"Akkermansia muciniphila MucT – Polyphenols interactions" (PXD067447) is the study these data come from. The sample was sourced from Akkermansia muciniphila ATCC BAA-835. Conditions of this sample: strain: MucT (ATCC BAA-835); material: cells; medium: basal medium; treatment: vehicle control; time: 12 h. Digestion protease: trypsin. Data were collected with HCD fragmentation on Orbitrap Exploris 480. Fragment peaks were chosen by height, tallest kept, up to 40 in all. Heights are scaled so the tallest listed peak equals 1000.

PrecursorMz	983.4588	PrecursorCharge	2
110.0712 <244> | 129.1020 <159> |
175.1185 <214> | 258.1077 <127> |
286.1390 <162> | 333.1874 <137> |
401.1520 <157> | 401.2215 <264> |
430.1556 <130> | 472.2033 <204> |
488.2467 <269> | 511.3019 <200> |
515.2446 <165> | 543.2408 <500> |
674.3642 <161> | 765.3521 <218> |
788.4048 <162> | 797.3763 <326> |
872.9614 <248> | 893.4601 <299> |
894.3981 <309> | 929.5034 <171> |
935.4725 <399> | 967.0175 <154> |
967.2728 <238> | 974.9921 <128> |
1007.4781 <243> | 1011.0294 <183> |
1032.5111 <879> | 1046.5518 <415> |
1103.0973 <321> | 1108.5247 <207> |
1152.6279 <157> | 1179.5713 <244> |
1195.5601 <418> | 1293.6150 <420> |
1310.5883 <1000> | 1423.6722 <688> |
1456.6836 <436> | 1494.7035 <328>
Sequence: DGLDAAIDSTLENYSPER
P(correct): 99%
Also possible: n/a
Mods: none | Chemical formula: C82H128N22O34 | Monoisotopic mass: 1964.8963 Da | Precursor error: +3.4 ppm | Share of listed intensity explained: 43% | Backbone bonds with an ion: 11 of 17 | From protein: Transcription antitermination protein NusB (nusB, B2UNF0) | Protein positions: 216-233 | Residues whose order the peaks leave open: D1-L3, D4-A5, N13-Y14, S15-E17
Fragment matches: 1310.5883 [y11+] | 1423.6722 [y12+] | 543.2408 [b6+] | 1195.5601 [y10+] | 1494.7035 [y13+] | 894.3981 [y7+] | 488.2467 [y4+] | 1007.4781 [y8+] | 765.3521 [y6+] | 175.1185 [y1+] | 1108.5247 [y9+] | 472.2033 [b5+] | 515.2446 [a6+] | 286.1390 [b3+] | 258.1077 [internal DAA]
Probable co-eluting peptide: FILHYNFPPFSVGDTGR (2+), giving 333.1874 [y3+] | 511.3019 [b4+] | 674.3642 [b5+] | 788.4048 [b6+] | 935.4725 [b7+] | 1032.5111 [y10+] | 1179.5713 [y11+] | 1293.6150 [y12+] | 1456.6836 [y13+]